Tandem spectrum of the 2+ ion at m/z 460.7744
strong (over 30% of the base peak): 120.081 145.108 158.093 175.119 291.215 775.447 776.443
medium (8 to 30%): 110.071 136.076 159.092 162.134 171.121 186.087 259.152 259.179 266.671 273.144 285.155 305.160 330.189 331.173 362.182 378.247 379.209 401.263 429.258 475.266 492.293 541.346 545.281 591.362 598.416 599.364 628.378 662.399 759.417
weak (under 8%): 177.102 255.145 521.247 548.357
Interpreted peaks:
| m/z | ion |
|---|---|
| 120.081 | immonium F |
| 145.108 | cleaved tag |
| 158.093 | y1-NH3 |
| 175.119 | y1 |
| 259.152 | b1 |
| 305.160 | y2-NH3 |
| 330.189 | b2 |
| 362.182 | y3-NH3 |
| 379.209 | y3 |
| 401.263 | a3 |
| 429.258 | b3 |
| 475.266 | y4-NH3 |
| 492.293 | y4 |
| 591.362 | y5 |
| 599.364 | b5 |
| 662.399 | y6 |
Sequence: [iTRAQ4plex]-NAVLGFR 99%
PTMs: an iTRAQ 4-plex tag on the N-terminus; Molecular formula: C39[13C]3H69N12[15N]O10; Precursor error: -2.0 ppm; Matched intensity: 45%; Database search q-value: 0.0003

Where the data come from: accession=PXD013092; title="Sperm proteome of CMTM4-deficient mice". Source species: Mus musculus. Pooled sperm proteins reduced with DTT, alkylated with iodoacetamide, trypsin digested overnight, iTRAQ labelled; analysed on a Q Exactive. Sample conditions: material: sperm; itraq mix: Cmtm4 knockout and wild type. The protease used was trypsin. The peptides were measured on Q Exactive.